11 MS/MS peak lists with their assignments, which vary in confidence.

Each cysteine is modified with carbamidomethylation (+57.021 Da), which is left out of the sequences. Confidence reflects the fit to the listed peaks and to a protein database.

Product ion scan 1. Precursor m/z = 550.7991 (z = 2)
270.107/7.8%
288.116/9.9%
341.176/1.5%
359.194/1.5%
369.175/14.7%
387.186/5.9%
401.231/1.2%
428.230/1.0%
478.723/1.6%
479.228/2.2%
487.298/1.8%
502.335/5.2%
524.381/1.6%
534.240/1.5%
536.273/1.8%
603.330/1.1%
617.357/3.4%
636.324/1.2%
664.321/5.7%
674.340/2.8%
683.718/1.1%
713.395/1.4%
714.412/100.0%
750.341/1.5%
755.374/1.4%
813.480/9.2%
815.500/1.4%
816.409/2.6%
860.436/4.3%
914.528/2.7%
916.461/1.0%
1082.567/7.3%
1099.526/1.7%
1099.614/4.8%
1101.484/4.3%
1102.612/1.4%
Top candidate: DATVPDLK[hydroxyisobutyryl]R (90%)
Bonds covered: 5 of 8; Protein: Iodotyrosine deiodinase 1 (Iyd, Q9DCX8); Location: 267-275; Neutral mass: 1099.584 Da; Order not fixed by the main ion series: D1-A2, L7-R9
Explained peaks: 270.107 is b3-H2O; 288.116 is b3; 359.194 is a4; 369.175 is b4-H2O; 387.186 is b4; 502.335 is y3; 617.357 is y4; 714.412 is y5; 813.480 is y6; 914.528 is y7

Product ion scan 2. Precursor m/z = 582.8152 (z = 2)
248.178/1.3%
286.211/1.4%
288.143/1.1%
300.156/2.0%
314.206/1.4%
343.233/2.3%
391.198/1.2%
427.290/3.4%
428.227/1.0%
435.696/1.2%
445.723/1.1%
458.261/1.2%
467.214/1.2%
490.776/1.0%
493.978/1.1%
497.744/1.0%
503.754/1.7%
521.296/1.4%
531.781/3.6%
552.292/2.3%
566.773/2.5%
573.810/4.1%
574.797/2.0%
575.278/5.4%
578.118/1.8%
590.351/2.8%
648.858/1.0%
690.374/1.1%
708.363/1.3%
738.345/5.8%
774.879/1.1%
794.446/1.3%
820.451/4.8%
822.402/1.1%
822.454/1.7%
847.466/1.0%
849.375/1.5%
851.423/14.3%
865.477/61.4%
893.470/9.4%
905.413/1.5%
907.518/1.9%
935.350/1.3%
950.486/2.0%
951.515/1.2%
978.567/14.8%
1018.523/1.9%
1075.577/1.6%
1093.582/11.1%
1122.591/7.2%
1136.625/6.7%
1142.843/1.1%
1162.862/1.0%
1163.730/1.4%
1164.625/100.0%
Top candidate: K[hydroxyisobutyryl]VIYPTDSR (40%)
Neutral mass: 1163.616 Da
Explained peaks: 286.211 is a2; 288.143 is y5^2; 314.206 is b2; 427.290 is b3; 573.810 is prec-H2O^2; 575.278 is y5; 590.351 is b4; 738.345 is y6; 851.423 is y7; 950.486 is y8; 1164.625 is prec

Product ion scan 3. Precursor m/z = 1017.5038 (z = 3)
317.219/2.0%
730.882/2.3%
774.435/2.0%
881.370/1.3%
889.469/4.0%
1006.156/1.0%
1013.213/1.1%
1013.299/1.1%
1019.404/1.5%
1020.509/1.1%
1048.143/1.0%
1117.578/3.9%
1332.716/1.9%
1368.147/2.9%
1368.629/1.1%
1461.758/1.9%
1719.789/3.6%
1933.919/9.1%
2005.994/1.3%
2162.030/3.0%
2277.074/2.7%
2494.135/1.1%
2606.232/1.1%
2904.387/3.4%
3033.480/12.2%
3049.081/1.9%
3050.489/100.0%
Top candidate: FFEEVNDPAKNDALEK[hydroxyisobutyryl]VEDDTLQGLK (40%)
Neutral mass: 3049.490 Da
Explained peaks: 317.219 is y3; 730.882 is y12^2; 774.435 is y7; 881.370 is b7; 889.469 is y8; 1117.578 is y10; 1719.789 is b15; 1933.919 is b16; 2162.030 is b18; 2277.074 is b19; 2606.232 is b22; 2904.387 is b25; 3050.489 is prec

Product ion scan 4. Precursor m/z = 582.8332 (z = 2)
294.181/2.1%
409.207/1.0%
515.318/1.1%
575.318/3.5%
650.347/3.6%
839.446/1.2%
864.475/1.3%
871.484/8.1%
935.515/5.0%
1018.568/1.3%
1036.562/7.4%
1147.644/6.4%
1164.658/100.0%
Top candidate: KTAK[hydroxyisobutyryl]LQDFK (90%)
Bonds covered: 6 of 8; Protein: Serine hydroxymethyltransferase, mitochondrial (Shmt2, Q9CZN7); Location: 461-469; Neutral mass: 1163.652 Da; Order not fixed by the main ion series: L5-Q6, F8-K9
Explained peaks: 294.181 is y2; 409.207 is y3; 515.318 is b4; 650.347 is y5; 864.475 is y6; 871.484 is b7; 935.515 is y7; 1036.562 is y8; 1164.658 is prec

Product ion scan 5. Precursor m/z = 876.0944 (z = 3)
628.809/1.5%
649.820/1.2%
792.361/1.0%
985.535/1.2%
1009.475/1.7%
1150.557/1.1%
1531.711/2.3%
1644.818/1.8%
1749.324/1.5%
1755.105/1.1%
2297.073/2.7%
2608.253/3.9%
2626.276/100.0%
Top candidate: K[Lactyl]GDPHEM[Oxidation]KVTSAYLQDIENAYK with an M+1 precursor (20%); alternatively KGDPHEM[Oxidation]K[Lactyl]VTSAYLQDIENAYK with an M+1 precursor (15%); alternatively KGDPHEM[Oxidation]KVTSAYLQDIENAYK[Lactyl] with an M+1 precursor (5%)
Neutral mass: 2625.261 Da (M+1 peak)
Explained peaks under the best match: 628.809 is y10^2

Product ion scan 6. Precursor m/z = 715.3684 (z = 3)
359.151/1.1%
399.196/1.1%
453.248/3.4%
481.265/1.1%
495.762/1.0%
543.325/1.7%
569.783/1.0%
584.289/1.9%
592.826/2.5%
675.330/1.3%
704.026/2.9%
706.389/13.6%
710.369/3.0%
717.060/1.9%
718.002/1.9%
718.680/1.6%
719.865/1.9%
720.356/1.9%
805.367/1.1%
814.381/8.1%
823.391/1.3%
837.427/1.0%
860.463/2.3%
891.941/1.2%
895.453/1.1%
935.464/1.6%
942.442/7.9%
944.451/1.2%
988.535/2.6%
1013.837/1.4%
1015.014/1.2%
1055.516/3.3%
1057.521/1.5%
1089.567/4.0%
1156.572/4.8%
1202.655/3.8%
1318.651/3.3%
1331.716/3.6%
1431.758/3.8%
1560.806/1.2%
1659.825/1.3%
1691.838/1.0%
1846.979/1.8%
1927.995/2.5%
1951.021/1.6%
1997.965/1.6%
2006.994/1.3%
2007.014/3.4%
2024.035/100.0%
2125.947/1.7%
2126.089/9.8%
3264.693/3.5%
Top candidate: not identified
Neutral mass: 2143.083 Da

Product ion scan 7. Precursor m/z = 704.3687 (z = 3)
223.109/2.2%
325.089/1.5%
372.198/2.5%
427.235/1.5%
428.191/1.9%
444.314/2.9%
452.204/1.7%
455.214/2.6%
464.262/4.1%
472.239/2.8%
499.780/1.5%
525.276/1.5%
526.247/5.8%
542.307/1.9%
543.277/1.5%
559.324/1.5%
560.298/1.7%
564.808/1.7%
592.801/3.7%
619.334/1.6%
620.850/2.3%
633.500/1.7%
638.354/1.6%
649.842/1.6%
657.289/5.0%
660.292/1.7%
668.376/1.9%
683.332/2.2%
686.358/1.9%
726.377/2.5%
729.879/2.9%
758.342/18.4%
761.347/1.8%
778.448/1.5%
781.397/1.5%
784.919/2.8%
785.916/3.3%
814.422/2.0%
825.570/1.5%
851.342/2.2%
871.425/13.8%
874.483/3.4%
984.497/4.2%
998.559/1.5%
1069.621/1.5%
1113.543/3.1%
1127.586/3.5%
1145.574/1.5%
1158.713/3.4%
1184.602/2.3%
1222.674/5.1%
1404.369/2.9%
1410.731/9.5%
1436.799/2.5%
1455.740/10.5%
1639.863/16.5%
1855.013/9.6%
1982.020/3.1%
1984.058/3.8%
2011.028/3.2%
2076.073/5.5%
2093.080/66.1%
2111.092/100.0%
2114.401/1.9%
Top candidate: QEK[hydroxyisobutyryl]ALSAIAELLTSEHER (50%)
Neutral mass: 2110.084 Da
Explained peaks: 372.198 is b6^2; 455.214 is b3-NH3; 464.262 is b8^2; 472.239 is b3; 499.780 is b9^2; 525.276 is b4-H2O; 526.247 is b4-NH3; 543.277 is b4; 592.801 is y10^2; 620.850 is b11^2; 638.354 is b5-H2O; 657.289 is y5; 668.376 is b12-H2O^2; 726.377 is b6-NH3; 758.342 is y6; 784.919 is y14^2; 814.422 is b7; 871.425 is y7; 984.497 is y8; 998.559 is b9; 1113.543 is y9; 1127.586 is b10; 1184.602 is y10; 1222.674 is b11-H2O; 1436.799 is b13-H2O; 1455.740 is y13; 1639.863 is y15; 2111.092 is prec

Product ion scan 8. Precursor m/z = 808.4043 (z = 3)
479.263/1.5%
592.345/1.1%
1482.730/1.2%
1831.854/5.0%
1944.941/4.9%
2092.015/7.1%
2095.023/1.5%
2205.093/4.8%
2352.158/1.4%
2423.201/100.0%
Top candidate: AFIFIDESHITHAFTW[Dioxidation]LSQK (35%)
Neutral mass: 2422.191 Da
Explained peaks: 479.263 is b4; 592.345 is b5; 1482.730 is b13; 1831.854 is y15; 1944.941 is y16; 2092.015 is y17; 2205.093 is y18; 2352.158 is y19; 2423.201 is prec

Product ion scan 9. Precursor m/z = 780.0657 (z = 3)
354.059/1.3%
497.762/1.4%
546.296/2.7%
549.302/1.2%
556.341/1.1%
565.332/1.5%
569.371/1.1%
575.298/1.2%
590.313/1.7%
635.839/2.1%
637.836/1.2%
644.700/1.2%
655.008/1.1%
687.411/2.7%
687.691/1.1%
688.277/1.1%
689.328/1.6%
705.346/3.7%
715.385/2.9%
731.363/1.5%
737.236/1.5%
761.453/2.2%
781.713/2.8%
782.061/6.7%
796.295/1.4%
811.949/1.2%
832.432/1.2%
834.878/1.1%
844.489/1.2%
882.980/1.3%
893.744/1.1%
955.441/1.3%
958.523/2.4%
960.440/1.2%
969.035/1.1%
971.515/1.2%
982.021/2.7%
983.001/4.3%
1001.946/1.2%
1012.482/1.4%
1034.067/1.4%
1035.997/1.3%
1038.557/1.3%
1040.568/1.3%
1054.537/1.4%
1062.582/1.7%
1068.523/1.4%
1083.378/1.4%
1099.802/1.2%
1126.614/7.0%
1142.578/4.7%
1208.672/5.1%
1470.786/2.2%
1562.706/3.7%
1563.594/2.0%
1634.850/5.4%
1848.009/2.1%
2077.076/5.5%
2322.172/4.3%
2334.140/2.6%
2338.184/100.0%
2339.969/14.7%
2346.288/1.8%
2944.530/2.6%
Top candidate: DFLDK[hydroxyisobutyryl]YSLKPNDQILAEDK (35%)
Neutral mass: 2337.175 Da
Explained peaks: 575.298 is y5; 635.839 is y11^2; 655.008 is y16^3; 705.346 is b5; 955.441 is b7; 982.021 is y16^2; 1038.557 is y17^2; 1068.523 is b8; 1142.578 is y10; 1470.786 is y13; 1848.009 is y15; 2077.076 is b17; 2338.184 is prec

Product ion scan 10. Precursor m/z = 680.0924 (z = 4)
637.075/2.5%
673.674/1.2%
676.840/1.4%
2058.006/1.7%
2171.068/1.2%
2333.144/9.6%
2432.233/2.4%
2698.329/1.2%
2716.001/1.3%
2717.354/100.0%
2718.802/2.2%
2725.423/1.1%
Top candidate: GDIVYIHKEVDK[hydroxyisobutyryl]NWLEGEHHGR (15%); alternatively GDIVYIHK[hydroxyisobutyryl]EVDKNWLEGEHHGR (15%)
Neutral mass: 2716.340 Da
Explained peaks under the best match: 637.075 is y20^4; 2333.144 is y18; 2432.233 is y19; 2717.354 is prec

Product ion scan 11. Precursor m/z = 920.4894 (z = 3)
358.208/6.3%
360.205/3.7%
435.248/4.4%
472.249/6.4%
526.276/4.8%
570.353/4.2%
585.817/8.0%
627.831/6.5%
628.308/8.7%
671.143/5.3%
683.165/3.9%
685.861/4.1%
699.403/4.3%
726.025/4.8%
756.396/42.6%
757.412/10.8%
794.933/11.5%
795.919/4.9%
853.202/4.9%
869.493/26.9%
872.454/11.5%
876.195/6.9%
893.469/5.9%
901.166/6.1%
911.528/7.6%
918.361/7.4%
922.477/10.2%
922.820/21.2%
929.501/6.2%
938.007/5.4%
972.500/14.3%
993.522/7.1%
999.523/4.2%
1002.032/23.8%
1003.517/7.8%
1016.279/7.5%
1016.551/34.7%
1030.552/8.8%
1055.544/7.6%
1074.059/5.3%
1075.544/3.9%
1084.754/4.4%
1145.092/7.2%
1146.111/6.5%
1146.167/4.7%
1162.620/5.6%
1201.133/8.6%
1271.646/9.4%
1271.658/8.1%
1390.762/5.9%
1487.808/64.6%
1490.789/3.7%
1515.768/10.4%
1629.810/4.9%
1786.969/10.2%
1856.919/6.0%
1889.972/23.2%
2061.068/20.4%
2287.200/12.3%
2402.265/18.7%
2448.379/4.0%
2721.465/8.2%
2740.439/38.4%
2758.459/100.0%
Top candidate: K[hydroxyisobutyryl]QKVEGSEPTTPFNLFIGNLNPNK with an M+1 precursor (55%); alternatively KQK[hydroxyisobutyryl]VEGSEPTTPFNLFIGNLNPNK with an M+1 precursor (15%)
Neutral mass: 2758.446 Da (M+1 peak)
Explained peaks under the best match: 358.208 is y3; 435.248 is y8^2; 472.249 is y4; 526.276 is b9-H2O^2; 570.353 is b4; 699.403 is b5; 756.396 is y7; 794.933 is y14^2; 869.493 is y8; 972.500 is b8; 993.522 is b17-NH3^2; 999.523 is y9-NH3; 1002.032 is b17^2; 1016.551 is y9; 1030.552 is b18^2; 1201.133 is b21^2; 1271.646 is b11; 1390.762 is y12; 1487.808 is y13; 1515.768 is b13; 1629.810 is b14; 1786.969 is y16; 1889.972 is b16; 2287.200 is b20; 2758.459 is prec

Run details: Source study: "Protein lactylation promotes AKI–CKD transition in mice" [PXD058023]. Source organism: Mus musculus. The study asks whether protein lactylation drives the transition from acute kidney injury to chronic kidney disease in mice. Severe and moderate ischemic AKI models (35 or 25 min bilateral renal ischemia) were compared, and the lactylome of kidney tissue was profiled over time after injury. Proteins were cut into peptides with trypsin. Mass spectrometer: timsTOF Pro. The software merged each recognised isotope cluster into one peak at charge 1.